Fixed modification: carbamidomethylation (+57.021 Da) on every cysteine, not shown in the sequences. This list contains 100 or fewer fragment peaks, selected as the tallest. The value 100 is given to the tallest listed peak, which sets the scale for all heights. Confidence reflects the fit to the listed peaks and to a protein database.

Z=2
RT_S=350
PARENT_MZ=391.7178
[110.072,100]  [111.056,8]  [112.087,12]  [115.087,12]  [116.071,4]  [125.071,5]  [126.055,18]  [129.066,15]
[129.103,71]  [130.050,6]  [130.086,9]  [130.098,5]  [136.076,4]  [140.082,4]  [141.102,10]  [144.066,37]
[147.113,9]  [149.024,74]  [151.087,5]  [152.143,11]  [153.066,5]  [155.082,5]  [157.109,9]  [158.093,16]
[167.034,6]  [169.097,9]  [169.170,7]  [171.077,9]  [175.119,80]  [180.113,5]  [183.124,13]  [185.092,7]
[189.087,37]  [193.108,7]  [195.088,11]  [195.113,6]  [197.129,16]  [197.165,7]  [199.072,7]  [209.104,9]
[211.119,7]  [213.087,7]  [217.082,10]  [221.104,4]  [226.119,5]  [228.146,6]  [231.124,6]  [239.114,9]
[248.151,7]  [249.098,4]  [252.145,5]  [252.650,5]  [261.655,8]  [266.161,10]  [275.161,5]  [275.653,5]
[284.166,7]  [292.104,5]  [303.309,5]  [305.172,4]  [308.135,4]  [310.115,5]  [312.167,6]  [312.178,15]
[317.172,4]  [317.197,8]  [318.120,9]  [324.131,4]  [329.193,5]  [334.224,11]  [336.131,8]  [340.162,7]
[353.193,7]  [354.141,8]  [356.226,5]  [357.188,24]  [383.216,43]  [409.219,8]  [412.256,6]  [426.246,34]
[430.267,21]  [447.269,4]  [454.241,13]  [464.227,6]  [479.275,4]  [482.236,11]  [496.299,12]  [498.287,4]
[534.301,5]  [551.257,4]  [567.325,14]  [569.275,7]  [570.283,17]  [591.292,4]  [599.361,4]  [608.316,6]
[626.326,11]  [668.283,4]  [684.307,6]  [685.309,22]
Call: RAEPPGR (highly likely)
Modifications: none | Elemental formula: C32H55N13O10 | Monoisotopic mass: 781.4195 Da | Error: +2.0 ppm | Intensity explained: 20% | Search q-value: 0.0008 | Taxon: Mus musculus | Observed mass: 781.421 Da
Fragment matches: 175.119 -> y1; 426.246 -> y4; 357.188 -> b3; 158.093 -> y1-NH3; 454.241 -> b4; 112.087 -> imm R-NH3; 626.326 -> y6; 157.109 -> y1-H2O; 409.219 -> y4-NH3; 340.162 -> b3-NH3; 211.119 -> b2-NH3; 312.167 -> y3-NH3; 608.316 -> b6; 228.146 -> b2; 329.193 -> y3; 591.292 -> b6-NH3

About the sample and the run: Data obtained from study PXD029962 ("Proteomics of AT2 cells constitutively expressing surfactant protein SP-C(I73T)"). The sample was sourced from Mus musculus. AT2 cells isolated, proteins extracted by MPLEx, reduced, alkylated, trypsin digested, C18 desalted; nanoLC (70 cm C18) on Q Exactive HF-X, data-dependent HCD, label-free. Recorded for this sample: strain: C57BL/6J; material: isolated lung alveolar type 2 cells; genotype: Sftpc I73T knock-in (I73T/CreERT). Protease for the digest: trypsin. Method used for fragmentation: HCD.